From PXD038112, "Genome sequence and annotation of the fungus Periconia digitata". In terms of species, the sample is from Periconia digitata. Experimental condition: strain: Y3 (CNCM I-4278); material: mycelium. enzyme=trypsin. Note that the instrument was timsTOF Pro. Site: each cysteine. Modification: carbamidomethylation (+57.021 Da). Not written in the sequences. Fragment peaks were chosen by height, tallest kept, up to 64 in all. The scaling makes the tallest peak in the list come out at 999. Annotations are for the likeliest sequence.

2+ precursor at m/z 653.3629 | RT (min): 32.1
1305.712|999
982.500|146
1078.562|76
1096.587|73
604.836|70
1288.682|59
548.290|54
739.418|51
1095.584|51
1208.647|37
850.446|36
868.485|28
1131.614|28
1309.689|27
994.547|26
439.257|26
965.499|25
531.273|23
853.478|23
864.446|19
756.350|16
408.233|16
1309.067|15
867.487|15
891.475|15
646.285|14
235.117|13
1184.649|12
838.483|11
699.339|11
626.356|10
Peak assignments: y6 = 739.418; y7 = 867.487; y8 = 982.500; y9 = 1095.584; y9^2 = 548.290; y10 = 1208.647; y10^2 = 604.836; b4 = 439.257; b9 = 994.547; b10 = 1131.614; y3-NH3 = 408.233; y7-NH3 = 850.446; y9-NH3 = 1078.562; b8-NH3 = 864.446; p = 1305.712
Possible identities:
#1 PILDQSNLLHR (99%)
Mods: none
Elemental formula: C57H96N18O17
Precursor error: -6.8 ppm
From protein: Translation initiation factor 5A-like N-terminal domain-containing protein (PDIGIT_LOCUS13997, A0A9W4UTE0)
Species: Periconia digitata